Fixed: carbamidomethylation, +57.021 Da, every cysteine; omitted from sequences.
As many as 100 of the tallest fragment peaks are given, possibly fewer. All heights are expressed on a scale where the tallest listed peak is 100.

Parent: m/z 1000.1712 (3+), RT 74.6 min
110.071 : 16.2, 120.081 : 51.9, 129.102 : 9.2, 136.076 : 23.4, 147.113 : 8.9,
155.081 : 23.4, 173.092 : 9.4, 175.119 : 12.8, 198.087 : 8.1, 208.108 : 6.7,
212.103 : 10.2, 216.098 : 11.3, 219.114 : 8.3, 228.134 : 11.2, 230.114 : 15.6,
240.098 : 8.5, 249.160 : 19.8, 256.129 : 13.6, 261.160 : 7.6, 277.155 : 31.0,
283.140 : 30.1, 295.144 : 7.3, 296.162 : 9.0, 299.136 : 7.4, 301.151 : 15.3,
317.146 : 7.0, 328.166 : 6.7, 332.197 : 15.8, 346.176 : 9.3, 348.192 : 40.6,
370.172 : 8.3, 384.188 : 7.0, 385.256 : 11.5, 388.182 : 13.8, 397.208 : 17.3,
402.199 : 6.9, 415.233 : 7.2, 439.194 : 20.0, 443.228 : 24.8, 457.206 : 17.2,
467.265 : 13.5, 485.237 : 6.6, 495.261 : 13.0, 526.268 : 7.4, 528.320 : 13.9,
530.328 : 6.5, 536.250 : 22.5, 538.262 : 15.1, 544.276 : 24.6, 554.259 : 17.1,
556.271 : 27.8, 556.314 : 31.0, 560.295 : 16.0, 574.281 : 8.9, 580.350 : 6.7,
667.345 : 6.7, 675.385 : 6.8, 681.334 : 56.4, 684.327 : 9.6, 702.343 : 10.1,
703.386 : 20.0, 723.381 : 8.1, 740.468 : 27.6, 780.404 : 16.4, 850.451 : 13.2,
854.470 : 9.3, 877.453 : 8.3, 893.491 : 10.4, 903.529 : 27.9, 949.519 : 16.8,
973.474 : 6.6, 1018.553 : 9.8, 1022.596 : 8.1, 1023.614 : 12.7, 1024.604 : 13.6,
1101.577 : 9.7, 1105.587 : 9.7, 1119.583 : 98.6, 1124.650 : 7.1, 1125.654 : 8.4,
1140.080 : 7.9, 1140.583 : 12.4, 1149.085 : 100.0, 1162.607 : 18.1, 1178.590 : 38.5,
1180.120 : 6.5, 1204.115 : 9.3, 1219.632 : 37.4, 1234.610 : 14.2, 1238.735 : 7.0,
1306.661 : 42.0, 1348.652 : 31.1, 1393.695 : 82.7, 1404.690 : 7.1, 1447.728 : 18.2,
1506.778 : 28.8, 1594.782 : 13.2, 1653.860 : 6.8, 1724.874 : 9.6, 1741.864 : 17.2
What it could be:
1. ATQSSVQPPTFIFFVNDPELVHFSYK	secure
PTMs: none; Molecular formula: C142H204N32O40; Calculated mass: 2997.4913 Da; Error: +0.2 ppm; Backbone bonds with an ion: 17 of 25; Protein match: GTPase Der (der, A0A857DK78); Protein's organism: Dehalobacter restrictus; Precursor neutral mass: 2997.492 Da; Cleavage: one end was not made by the enzyme; Residues the ladder does not order: A1-T2, S5-V6, P8-I12, P18-E19, S24-Y25
Labelled peaks: 110.071 immonium H, 120.081 immonium F, 129.102 y1-H2O, 136.076 immonium Y, 147.113 y1, 155.081 b2-H2O, 173.092 b2, 198.087 QS-H2O internal, 212.103 TQ-H2O internal, 216.098 QS internal, 228.134 VQ internal, 230.114 TQ internal, 261.160 FI internal, 283.140 b3-H2O, 295.144 FF internal, 296.162 PPT internal, 299.136 TQS-H2O internal, 301.151 b3, 317.146 TQS internal, 328.166 PTF-H2O internal, 346.176 PTF internal, 370.172 b4-H2O, 388.182 b4, 397.208 y3, 402.199 QSSV internal, 443.228 PPTF internal, 457.206 b5-H2O, 526.268 y4-H2O, 544.276 y4, 556.271 b6-H2O, 556.314 PPTFI internal, 560.295 y9²⁺, 574.281 b6, 681.334 y5, 684.327 b7-H2O, 702.343 b7, 703.386 PPTFIF internal, 723.381 PELVHF internal, 780.404 y6, 893.491 y7, 1101.577 y9-H2O, 1119.583 y9, 1140.080 y19-H2O²⁺, 1140.583 y19-H2O²⁺ isotope, 1149.085 y19²⁺, 1204.115 y20-H2O²⁺, 1234.610 y10, 1348.652 y11, 1447.728 y12, 1594.782 y13, 1741.864 y14

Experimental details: Sample organism: Dehalobacter restrictus. Digestion: trypsin. Acquired on Orbitrap Exploris 480 with HCD.